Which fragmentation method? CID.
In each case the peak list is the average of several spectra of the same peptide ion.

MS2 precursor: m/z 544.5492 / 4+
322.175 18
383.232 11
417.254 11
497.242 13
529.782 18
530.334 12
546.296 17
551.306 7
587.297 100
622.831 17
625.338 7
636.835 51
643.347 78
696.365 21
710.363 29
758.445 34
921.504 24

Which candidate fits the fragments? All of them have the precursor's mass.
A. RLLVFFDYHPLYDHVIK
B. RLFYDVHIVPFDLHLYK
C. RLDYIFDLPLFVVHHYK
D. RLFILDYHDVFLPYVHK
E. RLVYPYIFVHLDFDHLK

Answer: D
Counting the matched b and y ions gives 0 for A, 2 for B, 0 for C, 12 for D and 0 for E.

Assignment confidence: 99%
Matched peaks: 322.18 = y5^2, 383.23 = y3, 417.25 = b3, 497.24 = internal PYVH, 529.78 = b8^2, 530.33 = b4, 546.30 = y4, 587.30 = b9^2, 636.84 = b10^2, 643.35 = y5, 710.36 = b11^2, 758.45 = b6, 921.50 = b7